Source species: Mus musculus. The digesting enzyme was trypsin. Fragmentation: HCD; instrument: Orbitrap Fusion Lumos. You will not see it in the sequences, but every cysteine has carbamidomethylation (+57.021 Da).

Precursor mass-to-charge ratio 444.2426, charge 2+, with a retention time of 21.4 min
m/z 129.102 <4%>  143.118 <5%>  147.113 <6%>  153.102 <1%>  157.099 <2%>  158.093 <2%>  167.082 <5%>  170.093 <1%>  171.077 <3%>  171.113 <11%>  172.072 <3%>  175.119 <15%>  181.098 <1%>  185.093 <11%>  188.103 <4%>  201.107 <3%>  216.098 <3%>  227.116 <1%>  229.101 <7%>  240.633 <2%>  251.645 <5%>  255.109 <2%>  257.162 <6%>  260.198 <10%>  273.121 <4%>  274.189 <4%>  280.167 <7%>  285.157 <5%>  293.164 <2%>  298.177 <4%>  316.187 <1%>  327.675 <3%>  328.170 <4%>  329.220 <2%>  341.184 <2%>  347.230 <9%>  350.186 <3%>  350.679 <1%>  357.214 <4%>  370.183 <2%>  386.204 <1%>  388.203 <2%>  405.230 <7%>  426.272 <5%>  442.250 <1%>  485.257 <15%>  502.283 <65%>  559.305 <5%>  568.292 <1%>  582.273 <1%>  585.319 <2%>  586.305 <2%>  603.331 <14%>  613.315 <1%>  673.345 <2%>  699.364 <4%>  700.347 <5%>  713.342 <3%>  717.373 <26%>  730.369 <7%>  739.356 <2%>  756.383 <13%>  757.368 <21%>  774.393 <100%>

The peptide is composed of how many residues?
8 residues long.

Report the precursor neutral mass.
886.471 Da, obtained as 2 × (m/z − 1.00728).

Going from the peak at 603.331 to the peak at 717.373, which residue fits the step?
Peak-to-peak difference 114.042; matches asparagine (N), residue mass 114.043.

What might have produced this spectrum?
IGNTPMVR
Match confidence: 99%

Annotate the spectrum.
774.393 -> y(7) | 502.283 -> y(4) | 717.373 -> y(6) | 757.368 -> y(7)-NH3 | 485.257 -> y(4)-NH3 | 175.119 -> y(1) | 603.331 -> y(5) | 756.383 -> y(7)-H2O | 171.113 -> b(2) | 229.101 -> PM internal | 405.230 -> y(3) | 257.162 -> a(3) | 285.157 -> b(3) | 251.645 -> y(4)^2+ | 143.118 -> a(2) | 700.347 -> y(6)-NH3 | 328.170 -> PMV internal | 699.364 -> y(6)-H2O | 274.189 -> y(2) | 188.103 -> NT-CO internal | 273.121 -> GNT internal | 216.098 -> NT internal | 201.107 -> PM-CO internal | 350.186 -> y(6)-H2O^2+ | 172.072 -> GN internal | 388.203 -> y(3)-NH3 | 293.164 -> y(5)-H2O^2+ | 586.305 -> y(5)-NH3 | 585.319 -> y(5)-H2O | 255.109 -> GNT-H2O internal | 158.093 -> y(1)-NH3 | 350.679 -> y(6)-NH3^2+ | 386.204 -> b(4) | 153.102 -> b(2)-H2O

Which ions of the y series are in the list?
y1, y2, y3, y4, y5, y6 and y7.

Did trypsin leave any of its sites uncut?
Zero.

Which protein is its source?
Cystathionine beta-synthase (Cbs, Q91WT9), residues 81 to 88.